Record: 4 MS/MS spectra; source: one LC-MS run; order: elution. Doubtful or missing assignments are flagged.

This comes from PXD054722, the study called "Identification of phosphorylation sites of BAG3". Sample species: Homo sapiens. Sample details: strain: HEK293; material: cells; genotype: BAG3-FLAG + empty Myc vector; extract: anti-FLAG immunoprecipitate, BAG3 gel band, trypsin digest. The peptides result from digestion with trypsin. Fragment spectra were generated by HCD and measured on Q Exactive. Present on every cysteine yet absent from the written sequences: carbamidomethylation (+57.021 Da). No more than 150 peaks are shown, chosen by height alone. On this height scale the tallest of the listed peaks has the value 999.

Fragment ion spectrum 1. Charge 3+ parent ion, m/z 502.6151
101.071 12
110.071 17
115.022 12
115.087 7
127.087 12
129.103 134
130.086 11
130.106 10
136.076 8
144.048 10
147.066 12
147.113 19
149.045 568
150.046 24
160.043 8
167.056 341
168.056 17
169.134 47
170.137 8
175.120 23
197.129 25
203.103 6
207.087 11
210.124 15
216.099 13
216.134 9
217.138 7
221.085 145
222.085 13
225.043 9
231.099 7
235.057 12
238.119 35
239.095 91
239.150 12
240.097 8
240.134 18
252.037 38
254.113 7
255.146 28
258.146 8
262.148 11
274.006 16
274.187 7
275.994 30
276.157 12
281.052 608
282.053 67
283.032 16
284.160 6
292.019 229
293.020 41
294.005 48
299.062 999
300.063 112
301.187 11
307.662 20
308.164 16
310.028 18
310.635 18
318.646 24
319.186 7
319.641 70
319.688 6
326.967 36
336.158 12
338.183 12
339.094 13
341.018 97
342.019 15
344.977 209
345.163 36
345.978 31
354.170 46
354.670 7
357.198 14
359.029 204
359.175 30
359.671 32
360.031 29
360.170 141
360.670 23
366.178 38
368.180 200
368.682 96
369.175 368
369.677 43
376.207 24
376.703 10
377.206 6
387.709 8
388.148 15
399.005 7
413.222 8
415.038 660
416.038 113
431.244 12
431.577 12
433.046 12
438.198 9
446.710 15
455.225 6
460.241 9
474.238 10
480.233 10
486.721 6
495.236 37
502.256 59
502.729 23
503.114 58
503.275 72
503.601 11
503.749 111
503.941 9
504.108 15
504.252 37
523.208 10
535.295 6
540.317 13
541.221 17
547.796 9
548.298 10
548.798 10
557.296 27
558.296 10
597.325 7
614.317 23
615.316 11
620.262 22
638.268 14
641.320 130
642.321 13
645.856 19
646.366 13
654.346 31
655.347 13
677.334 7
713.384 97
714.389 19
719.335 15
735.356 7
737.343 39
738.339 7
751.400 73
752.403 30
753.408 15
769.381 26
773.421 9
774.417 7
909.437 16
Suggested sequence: SKPVSQKPPPPSEK
Confidence in the match: 55%
Peak assignments:
147.113: y1
276.157: y2
460.241: y4
557.296: y5
654.346: y6
751.400: y7
376.207: y7++
547.796: y10++
597.325: y11++
645.856: y12++
216.134: b2
129.103: y1-H2O
130.086: y1-NH3
258.146: y2-H2O
431.244: y8-H2O++
101.071: Imm-Q
130.106: y1-H2O iso1
548.298: y10++ iso1
548.798: y10++ iso2
558.296: y5 iso1
655.347: y6 iso1
752.403: y7 iso1
753.408: y7 iso2

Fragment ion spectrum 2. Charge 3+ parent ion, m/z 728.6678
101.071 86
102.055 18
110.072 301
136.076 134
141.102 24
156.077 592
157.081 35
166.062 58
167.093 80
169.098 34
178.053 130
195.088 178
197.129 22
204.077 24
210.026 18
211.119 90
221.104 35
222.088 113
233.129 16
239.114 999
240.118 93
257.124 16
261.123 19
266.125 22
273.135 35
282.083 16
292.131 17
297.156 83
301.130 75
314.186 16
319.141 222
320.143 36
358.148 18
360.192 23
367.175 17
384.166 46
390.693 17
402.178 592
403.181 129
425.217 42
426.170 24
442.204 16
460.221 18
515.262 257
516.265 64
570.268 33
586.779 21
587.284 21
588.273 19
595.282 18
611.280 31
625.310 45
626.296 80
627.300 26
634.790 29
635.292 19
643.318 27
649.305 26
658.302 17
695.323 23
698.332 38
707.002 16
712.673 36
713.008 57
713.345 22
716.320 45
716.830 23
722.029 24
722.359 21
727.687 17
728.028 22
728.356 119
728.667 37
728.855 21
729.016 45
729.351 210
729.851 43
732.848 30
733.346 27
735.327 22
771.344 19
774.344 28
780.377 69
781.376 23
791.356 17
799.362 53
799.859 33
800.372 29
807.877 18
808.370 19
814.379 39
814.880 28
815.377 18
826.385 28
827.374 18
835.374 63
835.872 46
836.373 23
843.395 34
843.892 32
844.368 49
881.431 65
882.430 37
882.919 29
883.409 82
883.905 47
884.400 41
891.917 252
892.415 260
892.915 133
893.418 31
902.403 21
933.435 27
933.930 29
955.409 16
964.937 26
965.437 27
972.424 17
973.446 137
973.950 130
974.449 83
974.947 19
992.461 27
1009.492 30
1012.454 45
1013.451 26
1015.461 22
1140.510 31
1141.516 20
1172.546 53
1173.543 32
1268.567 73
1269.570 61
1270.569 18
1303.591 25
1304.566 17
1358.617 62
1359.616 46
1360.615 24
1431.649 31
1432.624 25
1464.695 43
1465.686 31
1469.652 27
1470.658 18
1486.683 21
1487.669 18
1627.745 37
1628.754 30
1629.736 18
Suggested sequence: THYPAQQGEYQTHQPVYH
Confidence in the match: 99%
Peak assignments:
156.077: y1
319.141: y2
515.262: y4
643.318: y5
780.377: y6
390.693: y6++
881.431: y7
1009.492: y8
1172.546: y9
586.779: y9++
1358.617: y11
1486.683: y12
807.877: y13++
843.395: y14++
891.917: y15++
973.446: y16++
649.305: y16+++
239.114: b2
402.178: b3
570.268: b5
698.332: b6
826.385: b7
883.409: b8
442.204: b8++
1012.454: b9
771.344: b13++
835.374: b14++
933.435: b16++
301.130: y2-H2O
626.296: y5-NH3
992.461: y8-NH3
1469.652: y12-NH3
735.327: y12-NH3++
799.362: y13-NH3++
882.919: y15-H2O++
964.937: y16-NH3++
221.104: b2-H2O
384.166: b3-H2O
211.119: a2
728.667: precursor+++
141.102: int PA-CO
169.098: int PA
197.129: int PV
233.129: int YP-CO
257.124: int QQ
261.123: int YP
266.125: int HQ
292.131: int YQ
297.156: int PAQ
360.192: int PVY
367.175: int QTH
425.217: int PAQQ
460.221: int YPAQ
611.280: int PAQQGE
101.071: Imm-Q
102.055: Imm-E
110.072: Imm-H
136.076: Imm-Y
157.081: y1 iso1
240.118: b2 iso1
320.143: y2 iso1
403.181: b3 iso1
516.265: y4 iso1
587.284: y9++ iso1
627.300: y5-NH3 iso1
781.376: y6 iso1
799.859: y13-NH3++ iso1
835.872: b14++ iso1
836.373: b14++ iso2
843.892: y14++ iso1
882.430: y7 iso1
892.415: y15++ iso1
892.915: y15++ iso2
893.418: y15++ iso3
933.930: b16++ iso1
965.437: y16-NH3++ iso1
973.950: y16++ iso1
974.449: y16++ iso2
974.947: y16++ iso3
1013.451: b9 iso1
1173.543: y9 iso1
1359.616: y11 iso1
1360.615: y11 iso2
1470.658: y12-NH3 iso1

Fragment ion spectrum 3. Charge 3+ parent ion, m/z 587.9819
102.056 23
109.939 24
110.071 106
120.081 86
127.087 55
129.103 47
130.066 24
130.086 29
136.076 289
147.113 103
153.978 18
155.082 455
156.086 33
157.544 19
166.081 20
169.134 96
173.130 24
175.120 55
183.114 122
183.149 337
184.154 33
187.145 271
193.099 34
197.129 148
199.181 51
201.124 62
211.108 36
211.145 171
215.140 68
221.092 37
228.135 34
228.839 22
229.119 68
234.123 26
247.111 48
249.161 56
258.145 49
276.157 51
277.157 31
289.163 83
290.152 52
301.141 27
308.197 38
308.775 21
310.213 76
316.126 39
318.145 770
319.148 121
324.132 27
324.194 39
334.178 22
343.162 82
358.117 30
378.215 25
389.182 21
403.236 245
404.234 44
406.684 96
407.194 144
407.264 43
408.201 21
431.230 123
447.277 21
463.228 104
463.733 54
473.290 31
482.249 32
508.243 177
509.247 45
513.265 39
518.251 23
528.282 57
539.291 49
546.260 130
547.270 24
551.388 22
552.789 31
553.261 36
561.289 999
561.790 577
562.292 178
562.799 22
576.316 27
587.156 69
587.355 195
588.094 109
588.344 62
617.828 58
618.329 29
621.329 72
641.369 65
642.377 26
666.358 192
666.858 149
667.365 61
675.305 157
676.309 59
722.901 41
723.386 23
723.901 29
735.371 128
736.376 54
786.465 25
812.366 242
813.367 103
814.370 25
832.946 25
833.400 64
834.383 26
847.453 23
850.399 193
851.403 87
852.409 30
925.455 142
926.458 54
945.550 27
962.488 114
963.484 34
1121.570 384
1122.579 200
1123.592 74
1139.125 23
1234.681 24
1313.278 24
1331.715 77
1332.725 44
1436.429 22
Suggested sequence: PGYIPIPVLHEGAENR
Confidence in the match: 99%
Peak assignments:
175.120: y1
289.163: y2
546.260: y5
675.305: y6
812.366: y7
406.684: y7++
925.455: y8
463.228: y8++
1121.570: y10
561.289: y10++
617.828: y11++
1331.715: y12
666.358: y12++
722.901: y13++
832.946: y15++
155.082: b2
318.145: b3
431.230: b4
528.282: b5
641.369: b6
127.087: a2
290.152: a3
403.236: a4
169.134: int PV-CO
183.149: int IP-CO
193.099: int GY-CO
197.129: int PV
211.145: int IP
221.092: int GY
249.161: int YI-CO
277.157: int YI
308.197: int PIP
310.213: int IPV
324.132: int HEG
334.178: int GYI
407.264: int PIPV
576.316: int PVLHE
102.056: Imm-E
110.071: Imm-H
136.076: Imm-Y
156.086: b2 iso1
184.154: int IP-CO iso1
319.148: b3 iso1
463.733: y8++ iso1
561.790: y10++ iso1
562.292: y10++ iso2
562.799: y10++ iso3
618.329: y11++ iso1
642.377: b6 iso1
666.858: y12++ iso1
667.365: y12++ iso2
676.309: y6 iso1
813.367: y7 iso1
814.370: y7 iso2
926.458: y8 iso1
1122.579: y10 iso1
1123.592: y10 iso2
1332.725: y12 iso1

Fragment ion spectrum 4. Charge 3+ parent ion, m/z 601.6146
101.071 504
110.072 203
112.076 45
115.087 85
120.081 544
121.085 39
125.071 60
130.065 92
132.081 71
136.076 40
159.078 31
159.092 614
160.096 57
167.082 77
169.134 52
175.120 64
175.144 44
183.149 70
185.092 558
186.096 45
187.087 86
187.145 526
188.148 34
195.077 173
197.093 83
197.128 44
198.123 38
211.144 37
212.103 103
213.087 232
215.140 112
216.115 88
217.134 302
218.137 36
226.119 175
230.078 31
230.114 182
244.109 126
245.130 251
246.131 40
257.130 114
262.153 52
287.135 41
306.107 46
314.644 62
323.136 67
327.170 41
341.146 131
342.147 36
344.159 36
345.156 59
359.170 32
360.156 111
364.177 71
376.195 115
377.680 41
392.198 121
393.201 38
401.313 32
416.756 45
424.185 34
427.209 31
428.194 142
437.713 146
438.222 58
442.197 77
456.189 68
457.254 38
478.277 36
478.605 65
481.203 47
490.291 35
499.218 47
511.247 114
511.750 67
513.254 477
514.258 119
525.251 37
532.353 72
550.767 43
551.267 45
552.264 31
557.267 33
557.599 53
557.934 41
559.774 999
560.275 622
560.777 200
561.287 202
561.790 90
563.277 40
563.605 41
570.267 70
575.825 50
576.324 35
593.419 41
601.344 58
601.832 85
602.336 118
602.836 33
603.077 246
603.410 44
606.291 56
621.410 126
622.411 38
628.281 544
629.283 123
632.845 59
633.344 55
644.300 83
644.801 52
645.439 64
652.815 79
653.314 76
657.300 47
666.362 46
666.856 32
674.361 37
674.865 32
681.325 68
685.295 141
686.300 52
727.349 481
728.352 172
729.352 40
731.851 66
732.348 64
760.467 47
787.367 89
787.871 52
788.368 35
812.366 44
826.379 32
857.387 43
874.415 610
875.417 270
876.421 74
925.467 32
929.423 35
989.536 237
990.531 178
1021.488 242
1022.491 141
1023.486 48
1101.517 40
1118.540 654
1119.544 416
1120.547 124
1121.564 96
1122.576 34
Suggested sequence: DPQTGWPFFVDHNSR
Confidence in the match: 99%
Peak assignments:
175.120: y1
262.153: y2
376.195: y3
513.254: y4
257.130: y4++
628.281: y5
314.644: y5++
727.349: y6
364.177: y6++
874.415: y7
437.713: y7++
1021.488: y8
511.247: y8++
1118.540: y9
559.774: y9++
652.815: y10++
681.325: y11++
731.851: y12++
213.087: b2
341.146: b3
442.197: b4
499.218: b5
685.295: b6
929.423: b8
359.170: y3-NH3
857.387: y7-NH3
1101.517: y9-NH3
550.767: y9-H2O++
644.300: y10-NH3++
787.367: y13-NH3++
195.077: b2-H2O
323.136: b3-H2O
424.185: b4-H2O
481.203: b5-H2O
185.092: a2
657.300: a6
159.078: int TG
198.123: int PQ-CO
212.103: int QT-H2O
216.115: int GW-CO
217.134: int PF-CO
226.119: int PQ
230.114: int QT
244.109: int GW
245.130: int PF
287.135: int QTG
327.170: int PQT
345.156: int TGW
392.198: int PFF
570.267: int PQTGW
606.291: int PFFVD
101.071: Imm-Q
110.072: Imm-H
120.081: Imm-F
159.092: Imm-W
121.085: Imm-F iso1
160.096: Imm-W iso1
186.096: a2 iso1
218.137: int PF-CO iso1
246.131: int PF iso1
342.147: b3 iso1
393.201: int PFF iso1
511.750: y8++ iso1
514.258: y4 iso1
551.267: y9-H2O++ iso1
560.275: y9++ iso1
560.777: y9++ iso2
629.283: y5 iso1
644.801: y10-NH3++ iso1
653.314: y10++ iso1
686.300: b6 iso1
728.352: y6 iso1
729.352: y6 iso2
732.348: y12++ iso1
787.871: y13-NH3++ iso1
788.368: y13-NH3++ iso2
875.417: y7 iso1
876.421: y7 iso2
1022.491: y8 iso1
1023.486: y8 iso2
1119.544: y9 iso1
1120.547: y9 iso2